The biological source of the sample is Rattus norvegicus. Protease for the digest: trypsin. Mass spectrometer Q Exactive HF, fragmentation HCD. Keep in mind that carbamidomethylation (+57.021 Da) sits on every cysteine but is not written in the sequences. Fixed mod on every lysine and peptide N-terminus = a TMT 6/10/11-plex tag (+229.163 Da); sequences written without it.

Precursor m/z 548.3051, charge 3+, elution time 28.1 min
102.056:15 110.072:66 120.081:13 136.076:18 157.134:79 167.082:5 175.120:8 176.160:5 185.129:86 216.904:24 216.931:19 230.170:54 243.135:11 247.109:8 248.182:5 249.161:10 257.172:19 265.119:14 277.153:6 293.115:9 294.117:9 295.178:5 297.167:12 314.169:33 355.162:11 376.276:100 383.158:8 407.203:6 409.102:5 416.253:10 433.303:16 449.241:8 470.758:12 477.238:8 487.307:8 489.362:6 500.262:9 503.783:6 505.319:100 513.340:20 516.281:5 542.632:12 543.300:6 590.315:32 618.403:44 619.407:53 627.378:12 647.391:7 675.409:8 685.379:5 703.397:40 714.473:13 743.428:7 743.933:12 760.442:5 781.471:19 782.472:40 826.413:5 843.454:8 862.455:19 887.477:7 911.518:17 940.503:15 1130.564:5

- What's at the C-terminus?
  K = lysine.

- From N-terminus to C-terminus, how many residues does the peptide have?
  Number of residues: 10.

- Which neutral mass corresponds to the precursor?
  1641.893 Da, the result of (m/z minus 1.00728) times 3.

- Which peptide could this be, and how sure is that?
  - WSSLPSENHK [very strong]

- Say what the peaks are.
  102.056	imm(E)
110.072	imm(H)
230.170	tag ion
257.172	y2++
376.276	y1+
416.253	b1+
470.758	y6++
513.340	y2+
542.632	precursor-NH3+++
590.315	b3+
627.378	y3+
685.379	b4-H2O+
703.397	b4+
826.413	y5-NH3+
843.454	y5+
887.477	b6+
940.503	y6+
1130.564	b8+

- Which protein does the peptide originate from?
  Mitochondrial import receptor subunit TOM34 (Tomm34, Q3KRD5), residues 158 to 167.

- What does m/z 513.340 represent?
  Ion y2+ is the peak at m/z 513.340: the last 2 residues (HK), charge 1+.

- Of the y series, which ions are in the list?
  y1, y2, y3, y5 and y6.